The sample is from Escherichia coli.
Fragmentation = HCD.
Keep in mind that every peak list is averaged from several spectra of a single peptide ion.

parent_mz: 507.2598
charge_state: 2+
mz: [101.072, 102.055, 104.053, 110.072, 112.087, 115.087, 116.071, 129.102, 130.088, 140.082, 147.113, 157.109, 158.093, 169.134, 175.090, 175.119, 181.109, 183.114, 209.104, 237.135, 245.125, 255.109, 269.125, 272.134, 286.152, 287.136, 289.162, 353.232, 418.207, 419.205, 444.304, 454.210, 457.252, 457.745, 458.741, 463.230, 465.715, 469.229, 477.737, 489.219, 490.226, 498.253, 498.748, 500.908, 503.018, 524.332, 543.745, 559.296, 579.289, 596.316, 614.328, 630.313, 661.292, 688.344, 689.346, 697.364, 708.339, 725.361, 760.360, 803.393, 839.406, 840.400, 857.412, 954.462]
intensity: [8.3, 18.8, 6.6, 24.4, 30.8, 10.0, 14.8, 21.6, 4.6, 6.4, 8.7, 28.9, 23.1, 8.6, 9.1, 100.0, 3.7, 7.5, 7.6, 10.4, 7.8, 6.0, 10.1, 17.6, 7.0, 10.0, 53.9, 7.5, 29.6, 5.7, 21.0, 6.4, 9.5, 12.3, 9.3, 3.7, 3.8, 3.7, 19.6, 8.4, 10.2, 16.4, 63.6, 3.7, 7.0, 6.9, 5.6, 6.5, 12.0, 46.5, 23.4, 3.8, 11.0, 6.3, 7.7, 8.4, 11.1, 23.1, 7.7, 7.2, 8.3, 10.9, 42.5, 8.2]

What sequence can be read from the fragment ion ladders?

Precursor: m/z 507.2598; charge: 2+; neutral mass: 1012.505 Da.

y ladder, starting at 19.018 for water plus a proton, read from the C-terminus:
y1 175.119: +156.101 = R
y2 289.162: +114.043 = N
y3 418.207: +129.045 = E
y5 661.292: +243.085 = possibly D + Q, or E + N, or G + W (order not shown)
y6 760.360: +99.068 = V
y7 857.412: +97.052 = P
From the end of the y ladder to the whole peptide (MH+): 156.10 = R

b-ion ladder, read starting at the N-terminus, from a single proton (1.007):
b? 353.232: +352.225 = residues not identified by this step
b? 596.316: +243.084 = possibly D + Q, or E + N, or G + W (order not shown)
b? 725.361: +129.045 = E
b? 839.406: +114.045 = N
From: last b ion; to: whole peptide (MH+ - H2O); difference: 156.10 = R

Result: RPV<gap 243.084>ENR, incomplete where a mass is shown.

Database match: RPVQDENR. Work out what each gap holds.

Gap 243.084 -> QD (243.086)
Total: 1012.505 Da calculated, 1012.505 Da from the precursor.

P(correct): 0.99
Assigned peaks:
* 101.072 = imm. Q
* 102.055 = imm. E
* 112.087 = imm. R-NH3
* 157.109 = y1-H2O+
* 158.093 = y1-NH3+
* 175.119 = y1+
* 237.135 = b2-NH3+
* 272.134 = y2-NH3+
* 289.162 = y2+
* 353.232 = b3+
* 418.207 = y3+
* 419.205 = y3+ iso1
* 498.253 = prec-H2O++
* 498.748 = prec-NH3++
* 579.289 = b5-NH3+
* 596.316 = b5+
* 661.292 = y5+
* 697.364 = a6+
* 708.339 = b6-NH3+
* 725.361 = b6+
* 760.360 = y6+
* 839.406 = b7+
* 857.412 = y7+